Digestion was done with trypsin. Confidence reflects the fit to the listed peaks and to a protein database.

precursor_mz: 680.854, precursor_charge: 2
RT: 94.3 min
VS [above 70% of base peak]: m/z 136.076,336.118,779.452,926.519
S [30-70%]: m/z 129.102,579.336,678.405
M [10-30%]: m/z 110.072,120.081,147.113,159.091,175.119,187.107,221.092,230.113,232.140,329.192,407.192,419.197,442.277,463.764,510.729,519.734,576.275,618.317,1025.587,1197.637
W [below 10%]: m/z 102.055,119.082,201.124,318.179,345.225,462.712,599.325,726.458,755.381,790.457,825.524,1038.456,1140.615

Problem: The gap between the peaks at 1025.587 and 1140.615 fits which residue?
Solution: The difference is 115.028, which corresponds to aspartate (D), residue mass 115.027.

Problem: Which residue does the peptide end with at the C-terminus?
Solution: R, arginine.

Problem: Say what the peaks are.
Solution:
110.07: Imm-H
120.08: Imm-F
136.08: Imm-Y
175.12: y(1)+
201.12: internal TV
221.09: b(2)+
329.19: y(3)+
336.12: b(3)+
442.28: y(4)+
463.76: y(8)++
579.34: y(5)+
599.33: y(11)++
678.41: y(6)+
779.45: y(7)+
926.52: y(8)+
1025.59: y(9)+
1140.62: y(10)+
1197.64: y(11)+

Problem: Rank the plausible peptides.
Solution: YGDVFTVHLGPR 0.99

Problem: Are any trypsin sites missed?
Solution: Count: 0.

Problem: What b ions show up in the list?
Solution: b2 and b3.

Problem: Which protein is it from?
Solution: Cytochrome P450 2B10 (Cyp2b10, P12791), residues 62 to 73; it is shared, with other genes numbering 1.